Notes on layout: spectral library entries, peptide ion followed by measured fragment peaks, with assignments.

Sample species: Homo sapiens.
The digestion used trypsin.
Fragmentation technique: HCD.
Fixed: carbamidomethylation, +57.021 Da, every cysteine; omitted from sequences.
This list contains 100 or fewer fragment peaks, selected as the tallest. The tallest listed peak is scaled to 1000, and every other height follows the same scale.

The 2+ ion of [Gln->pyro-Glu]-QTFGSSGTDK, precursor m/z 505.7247
(120.081; 1000) imm F;
(651.295; 765) y7;
(594.274; 292) y6;
(110.072; 251);
(633.284; 192) y7-H2O;
(688.849; 150);
(499.586; 143);
(420.209; 129) y4;
(342.145; 126) b3-H2O;
(262.140; 111) y2;
(390.680; 101) y8-H2O++;
(638.826; 100);
(694.342; 96);
(499.254; 90);
(798.358; 89) y8;
(314.150; 88);
(175.119; 84);
(638.326; 82);
(360.155; 81) b3;
(531.780; 80);
(499.917; 78);
(399.684; 76) y8++;
(676.342; 74);
(205.097; 73) int FG;
(693.840; 70);
(129.103; 67) y1-H2O;
(531.280; 56);
(385.237; 54);
(417.176; 54) b4;
(489.234; 54) y5-H2O;
(147.113; 53) y1;
(464.959; 52);
(363.188; 48) y3;
(576.266; 46) y6-H2O;
(185.092; 46) a2;
(140.071; 44);
(221.129; 40);
(145.061; 40) int GS;
(615.275; 38);
(239.114; 35);
(486.199; 34) b5-H2O;
(213.087; 32) b2;
(588.795; 32);
(177.102; 32) int FG-CO;
(402.197; 30) y4-H2O;
(288.635; 29) y6-H2O++;
(780.351; 29) y8-H2O;
(332.161; 28) a3;
(226.118; 27);
(244.129; 26) y2-H2O;
(130.087; 25) y1-NH3;
(173.129; 24);
(195.075; 24) b2-H2O;
(487.182; 24) b5-NH3;
(558.252; 23);
(381.677; 22);
(274.118; 14) int FGS-H2O;
(680.346; 13);
(666.837; 13);
(264.134; 13);
(301.061; 12);
(441.180; 12);
(292.129; 12) int FGS;
(752.452; 12);
(166.098; 12);
(471.222; 12);
(214.083; 11);
(167.082; 11);
(448.169; 11);
(762.339; 10);
(169.061; 10)
Est. probability: 99%

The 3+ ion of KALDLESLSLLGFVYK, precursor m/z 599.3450
(613.334; 1000) y5;
(726.419; 896) y6;
(811.371; 694);
(173.128; 613) int SL-CO;
(129.102; 564) y1-H2O;
(201.123; 534) int SL;
(310.176; 506) y2;
(136.075; 492) imm Y;
(757.408; 470) b7;
(926.531; 431) y8;
(924.454; 409);
(939.515; 394) b9-H2O;
(147.113; 381) y1;
(739.398; 337) b7-H2O;
(175.119; 326);
(272.172; 325);
(957.521; 313) b9;
(670.374; 291) b6;
(839.504; 272) y7;
(199.180; 265) int LL-CO;
(582.306; 252);
(696.346; 237);
(171.149; 228);
(870.494; 217) b8;
(304.166; 204) int GFV;
(205.097; 188) int GF;
(1070.606; 185) b10;
(556.312; 184) y4;
(541.336; 177) b5;
(435.232; 174);
(227.175; 173) int LL;
(130.086; 160) y1-NH3;
(409.245; 160) y3;
(143.117; 154) int LG-CO;
(159.091; 153);
(229.116; 151) int LD;
(1037.536; 151);
(467.224; 147);
(215.139; 144) int LE-CO;
(171.113; 143) int LG;
(697.330; 142);
(187.107; 141);
(210.025; 134);
(183.113; 133) b2-NH3;
(329.191; 131);
(318.182; 128) int LGF;
(794.339; 127);
(133.043; 121);
(185.165; 119);
(159.113; 117);
(1052.596; 114) b10-H2O;
(255.145; 109);
(1197.581; 109);
(270.144; 107) y4-NH3++;
(246.127; 105);
(292.165; 105) y2-H2O;
(827.434; 104);
(428.249; 102) b4;
(228.134; 101);
(485.235; 100);
(199.143; 100);
(470.260; 96) b9-H2O++;
(187.144; 95);
(228.098; 94);
(410.242; 91) b4-H2O;
(744.342; 91);
(417.250; 89) int LGFV;
(907.433; 89);
(825.431; 89);
(213.159; 87);
(207.112; 86);
(584.304; 86);
(759.408; 85);
(243.134; 84) int LE;
(227.102; 83);
(857.419; 82);
(185.129; 79) int AL;
(187.071; 78);
(242.149; 78);
(159.076; 77);
(204.134; 75);
(799.426; 73);
(921.510; 72);
(299.135; 72);
(130.065; 71);
(157.133; 71) int AL-CO;
(226.118; 70);
(255.170; 70);
(240.134; 69);
(998.478; 68);
(811.939; 65);
(557.302; 64);
(680.380; 62);
(370.205; 43) b7-H2O++;
(183.149; 43);
(552.315; 43);
(157.097; 42);
(197.128; 41);
(169.133; 41);
(807.427; 41)
Est. probability: 99%

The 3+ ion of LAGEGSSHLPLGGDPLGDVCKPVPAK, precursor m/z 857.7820
(315.202; 1000) y3;
(640.855; 749) y12++;
(1082.558; 744);
(1070.564; 691) y10;
(852.421; 664) b9;
(1291.624; 567) b14;
(799.445; 507) y7;
(129.102; 392) y1-H2O;
(147.112; 384) y1;
(157.133; 382) a2;
(541.783; 356);
(682.369; 355);
(739.341; 312) b8;
(860.459; 295) y17++;
(914.466; 278);
(120.081; 274);
(183.149; 268) int LP-CO;
(511.326; 266) y5;
(185.128; 253) b2;
(1280.695; 251) y12;
(383.191; 240) int GDPL;
(440.214; 239) int PLGGD;
(1107.509; 227);
(668.301; 205);
(824.420; 199) a9;
(169.097; 181) int PA;
(971.468; 176);
(898.505; 175) y8;
(756.371; 173);
(646.318; 172) b14++;
(141.102; 168) int PA-CO;
(130.086; 167) y1-NH3;
(740.851; 162);
(136.076; 161);
(966.501; 161);
(1013.528; 155) y9;
(211.144; 148) int LP;
(1086.519; 145);
(218.150; 142) y2;
(513.315; 140);
(985.509; 137);
(1183.643; 127) y11;
(1178.536; 119);
(130.065; 114);
(175.119; 114);
(711.339; 113) a8;
(101.071; 113);
(816.357; 107);
(1062.547; 106) b11;
(1720.885; 105);
(825.413; 105);
(1282.686; 105);
(921.453; 102);
(1194.089; 97) y24++;
(242.149; 92) b3;
(818.960; 89);
(639.419; 61) y6;
(784.655; 61);
(938.476; 60);
(1129.547; 60);
(536.286; 59) y10++ isotope;
(197.128; 58) int PV;
(791.379; 57);
(159.092; 56);
(110.071; 56) imm H;
(916.992; 56) y18++;
(532.777; 55);
(187.071; 55) int GE;
(138.055; 54);
(721.320; 54) b8-H2O;
(535.785; 53) y10++;
(449.761; 52) y8++;
(216.098; 51);
(828.861; 51);
(434.199; 51);
(1509.768; 51) y15;
(485.254; 51) int VCKP;
(834.406; 51) b9-H2O;
(1064.531; 50);
(878.431; 50);
(482.243; 49);
(1405.705; 49);
(898.354; 48);
(1063.531; 48);
(215.139; 48);
(1176.593; 46) b13;
(297.195; 45);
(661.334; 45);
(775.235; 45);
(755.394; 45) y15++;
(687.841; 44);
(979.501; 43);
(133.043; 43) imm C(cam);
(116.071; 42);
(793.427; 42);
(289.132; 41) int CK;
(187.108; 41);
(213.087; 40) int DP;
(115.086; 40);
(325.224; 40) int KPV
Est. probability: 99%

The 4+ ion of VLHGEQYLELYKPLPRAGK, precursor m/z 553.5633
(738.462; 1000) y7;
(136.076; 932) imm Y;
(129.102; 872) y1-H2O;
(110.072; 314) imm H;
(827.406; 310) b7;
(120.081; 303);
(612.750; 302);
(185.165; 280) a2;
(724.844; 278);
(636.378; 277) y11++;
(147.113; 244) y1;
(664.341; 230) b6;
(528.323; 203) y5;
(292.165; 185) int YK;
(243.134; 176) int LE;
(130.086; 160) y1-NH3;
(215.139; 159) int LE-CO;
(500.775; 148);
(520.689; 143);
(575.293; 141);
(577.231; 138);
(692.921; 136) y12++;
(696.791; 131);
(102.055; 124) imm E;
(627.374; 121) y11-H2O++;
(890.459; 120);
(632.806; 117);
(350.219; 116) b3;
(610.368; 113);
(571.856; 111) y10++;
(433.781; 110) y8++;
(524.768; 109);
(667.366; 105) y17+++ isotope;
(789.411; 102);
(277.156; 101) int YL;
(141.102; 96);
(536.283; 94) b5;
(249.160; 92) int YL-CO;
(367.199; 92);
(169.097; 90);
(369.735; 85) y7++;
(668.292; 85);
(187.071; 85) int GE;
(159.076; 83) int GE-CO;
(452.186; 83) int HGEQ;
(809.401; 82) b7-H2O;
(866.569; 81);
(213.159; 80) b2;
(400.205; 79);
(627.868; 77) y11-NH3++;
(119.049; 76);
(563.233; 75);
(272.174; 75);
(381.224; 72);
(501.028; 71);
(101.006; 70);
(204.134; 69) y2;
(183.149; 68);
(774.948; 68);
(159.091; 68);
(101.071; 67) imm Q;
(1224.492; 67);
(660.370; 65);
(615.246; 64);
(260.197; 63);
(668.803; 63);
(728.332; 63);
(356.217; 61) int LEL;
(799.403; 60);
(1029.613; 60) y9;
(201.123; 60);
(623.798; 59);
(603.741; 59);
(207.112; 58);
(781.886; 57);
(662.388; 55);
(661.284; 54);
(721.437; 53) y7-NH3;
(667.028; 53) y17+++;
(781.385; 53);
(829.393; 53);
(940.475; 53);
(418.584; 51);
(634.975; 51);
(496.259; 51);
(189.087; 51);
(391.696; 50);
(713.328; 50);
(381.572; 49) y10+++;
(283.144; 49);
(515.313; 49) y9++;
(445.733; 49);
(500.520; 47);
(126.055; 47);
(509.924; 46);
(531.324; 46);
(258.144; 46) y3-NH3;
(566.284; 46);
(406.197; 45) int YLE;
(104.053; 45)
Est. probability: 99%

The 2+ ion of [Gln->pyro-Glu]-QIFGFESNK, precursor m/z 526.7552
(681.320; 1000) y6;
(710.423; 615);
(1094.575; 576);
(624.296; 455) y5;
(477.230; 432) y4;
(147.113; 398) y1;
(227.139; 349);
(197.128; 347) a2;
(823.500; 338);
(561.248; 314);
(258.145; 310);
(372.192; 292) b3;
(429.213; 282) b4;
(732.903; 275);
(201.123; 259);
(205.098; 250);
(604.341; 248);
(199.107; 246);
(223.143; 155);
(458.225; 153);
(459.220; 152) y4-H2O;
(561.158; 152);
(348.185; 147) y3;
(158.056; 145);
(564.314; 145);
(173.129; 129);
(261.155; 127) y2;
(639.385; 127);
(143.118; 126);
(177.102; 122);
(478.225; 118);
(931.525; 116);
(412.254; 113);
(451.228; 110);
(338.147; 108);
(226.118; 105);
(828.394; 101) y7;
(199.179; 98);
(212.103; 97);
(507.764; 96);
(215.138; 95);
(267.496; 95);
(271.140; 93);
(260.196; 89);
(219.786; 86);
(1004.592; 84);
(211.180; 83);
(414.697; 79) y7++;
(474.688; 78);
(424.715; 78);
(183.111; 75);
(481.090; 72);
(219.149; 70);
(193.096; 64);
(416.152; 64);
(234.144; 62);
(227.176; 62);
(200.140; 61);
(240.134; 60);
(213.088; 60);
(175.119; 57);
(219.759; 56)
Est. probability: 99%

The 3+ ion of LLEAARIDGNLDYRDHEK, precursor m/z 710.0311
(951.454; 1000) y16++;
(199.180; 981) a2;
(471.293; 921);
(147.113; 858) y1;
(424.206; 832) y6++;
(704.026; 788) parent-H2O+++;
(129.102; 727) y1-H2O;
(815.425; 727);
(1281.677; 556) b12;
(130.086; 546) y1-NH3;
(858.442; 520) b15++;
(227.175; 502) b2;
(927.473; 474) b16++ isotope;
(110.072; 452) imm H;
(686.384; 437);
(887.434; 407) y15++ isotope;
(136.076; 401) imm Y;
(102.055; 390) imm E;
(1007.995; 370) y17++;
(609.331; 344);
(258.145; 341) y2-H2O;
(942.945; 340) y16-NH3++;
(1000.494; 330);
(926.974; 324) b16++;
(991.497; 323) b17++;
(1015.548; 322);
(226.118; 317);
(887.922; 303);
(886.932; 302) y15++;
(201.123; 289) int ID-CO;
(914.496; 289);
(120.081; 288);
(173.128; 282);
(1009.013; 279);
(882.504; 268) b8;
(942.465; 268) y16-H2O++;
(847.404; 258) y6;
(413.215; 257) y3;
(623.788; 256) y10++;
(219.150; 244);
(415.201; 235) y6-H2O++;
(497.249; 216);
(608.828; 210);
(962.427; 199) y7;
(247.143; 192);
(878.420; 183) y15-NH3++;
(276.156; 181) y2;
(624.302; 173);
(810.414; 171);
(667.328; 169) y5-NH3;
(848.397; 166);
(763.892; 162);
(1053.566; 160) b10;
(582.327; 153);
(672.332; 151) y17+++;
(587.213; 148);
(227.103; 148);
(933.929; 145);
(1017.390; 145);
(595.274; 145) y9++;
(413.166; 142);
(698.359; 141);
(104.053; 139);
(879.412; 137);
(356.145; 135);
(267.108; 132) int HE;
(1171.645; 128);
(229.118; 127) int ID;
(656.329; 125);
(999.499; 124) y17-NH3++;
(999.983; 116);
(797.422; 105);
(934.452; 84);
(834.377; 83);
(661.321; 81);
(115.087; 80);
(1080.608; 80);
(325.188; 80);
(218.150; 79);
(270.109; 79);
(187.071; 79);
(171.113; 79);
(926.445; 76);
(814.377; 76);
(215.139; 75);
(246.180; 75);
(525.307; 75);
(918.961; 75);
(913.471; 74);
(661.665; 74);
(1246.576; 73) y10;
(159.077; 72);
(1056.501; 72);
(605.225; 70);
(400.181; 70) int IDGN;
(253.093; 69) int DH;
(327.131; 69);
(747.717; 68);
(249.098; 67) int HE-H2O;
(719.309; 67)
Est. probability: 99%